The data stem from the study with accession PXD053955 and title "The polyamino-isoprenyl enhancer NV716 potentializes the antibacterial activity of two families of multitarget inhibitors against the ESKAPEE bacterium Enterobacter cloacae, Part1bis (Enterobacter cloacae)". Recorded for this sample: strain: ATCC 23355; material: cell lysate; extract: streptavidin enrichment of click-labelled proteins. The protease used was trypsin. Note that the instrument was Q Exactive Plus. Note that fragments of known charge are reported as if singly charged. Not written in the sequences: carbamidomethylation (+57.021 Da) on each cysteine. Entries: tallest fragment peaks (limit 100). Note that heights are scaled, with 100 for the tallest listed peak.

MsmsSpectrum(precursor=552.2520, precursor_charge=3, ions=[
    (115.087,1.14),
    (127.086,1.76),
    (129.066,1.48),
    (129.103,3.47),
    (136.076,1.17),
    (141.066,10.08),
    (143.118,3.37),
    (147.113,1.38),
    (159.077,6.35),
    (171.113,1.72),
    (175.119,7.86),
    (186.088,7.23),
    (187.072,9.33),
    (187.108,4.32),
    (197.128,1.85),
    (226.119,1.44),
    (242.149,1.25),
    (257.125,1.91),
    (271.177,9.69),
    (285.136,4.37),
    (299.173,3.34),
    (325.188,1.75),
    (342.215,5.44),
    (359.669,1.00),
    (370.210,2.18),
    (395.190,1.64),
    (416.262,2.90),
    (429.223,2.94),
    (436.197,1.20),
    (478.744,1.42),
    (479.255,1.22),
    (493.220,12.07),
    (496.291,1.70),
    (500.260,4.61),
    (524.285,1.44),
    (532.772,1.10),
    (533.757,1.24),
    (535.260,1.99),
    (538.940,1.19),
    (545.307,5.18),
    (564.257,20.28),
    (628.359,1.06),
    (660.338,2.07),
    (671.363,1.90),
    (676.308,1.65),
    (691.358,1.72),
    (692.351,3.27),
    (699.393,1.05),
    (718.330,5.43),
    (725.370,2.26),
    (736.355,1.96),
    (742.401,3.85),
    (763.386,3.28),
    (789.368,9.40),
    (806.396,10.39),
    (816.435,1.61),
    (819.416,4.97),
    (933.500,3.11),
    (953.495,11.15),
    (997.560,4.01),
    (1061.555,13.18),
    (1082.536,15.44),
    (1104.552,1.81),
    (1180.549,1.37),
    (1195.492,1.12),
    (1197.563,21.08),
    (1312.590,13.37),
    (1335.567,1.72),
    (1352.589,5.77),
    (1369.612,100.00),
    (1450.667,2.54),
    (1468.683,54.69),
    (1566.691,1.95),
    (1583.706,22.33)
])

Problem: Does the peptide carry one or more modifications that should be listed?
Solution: None to report.

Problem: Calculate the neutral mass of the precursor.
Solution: (m/z − 1.00728) × 3 = 1653.734 Da.

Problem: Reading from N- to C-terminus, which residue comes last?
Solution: Residue: arginine (R).

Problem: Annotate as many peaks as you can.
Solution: 1369.612 = y11; 1468.683 = y12; 1583.706 = y13; 1197.563 = y9; 1082.536 = y8; 1312.590 = y10; 953.495 = y7; 187.072 = b2; 175.119 = y1; 159.077 = a2; 545.307 = y4; 416.262 = y3; 1450.667 = y12-H2O; 660.338 = y5; 1566.691 = y13-NH3; 676.308 = y11-H2O^2; 816.435 = y6; 242.149 = LQ internal

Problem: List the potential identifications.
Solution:
#1 ADVGDDEHRDELQR: 98%

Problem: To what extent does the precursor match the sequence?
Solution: The theoretical value, m/z 552.2520, yields a relative error of -0.1 ppm.

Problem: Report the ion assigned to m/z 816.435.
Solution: For m/z 816.435, the assignment is y6: the last 6 residues (RDELQR), charge 1+.